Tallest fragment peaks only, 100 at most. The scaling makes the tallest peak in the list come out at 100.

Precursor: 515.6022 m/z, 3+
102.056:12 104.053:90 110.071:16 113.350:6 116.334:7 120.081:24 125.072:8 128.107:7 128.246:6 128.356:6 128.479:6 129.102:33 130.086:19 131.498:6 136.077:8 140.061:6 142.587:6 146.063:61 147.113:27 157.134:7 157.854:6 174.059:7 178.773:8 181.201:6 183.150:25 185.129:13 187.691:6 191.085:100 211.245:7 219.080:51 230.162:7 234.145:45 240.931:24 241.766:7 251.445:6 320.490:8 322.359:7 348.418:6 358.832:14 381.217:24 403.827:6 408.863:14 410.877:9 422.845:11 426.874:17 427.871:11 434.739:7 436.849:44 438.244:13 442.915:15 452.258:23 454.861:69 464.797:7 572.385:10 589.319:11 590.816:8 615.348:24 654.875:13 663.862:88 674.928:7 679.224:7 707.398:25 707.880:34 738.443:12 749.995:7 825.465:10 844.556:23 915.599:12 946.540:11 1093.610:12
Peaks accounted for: imm E at 102.056; imm M at 104.053; imm H at 110.071; imm F at 120.081; y1-H2O at 129.102; y1-NH3 at 130.086; y1 at 147.113; a2 at 191.085; b2 at 219.080; y2 at 234.145; y3 at 381.217; y11 3+ at 442.915; y4 at 452.258; y5 at 589.319; y10 2+ at 615.348; y11 2+ at 663.862
Call: MSPIERLEHAFSK
Reliability: high
PTMs: none; Formula: C68H109N19O20S; Share of listed intensity explained: 46%; Taxon: Homo sapiens; Observed mass: 1543.785 Da; Order not shown by the fragments: M1-S2, I4-E8

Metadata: Species of origin: Homo sapiens. The digesting enzyme was trypsin. Note that fragmentation was by HCD.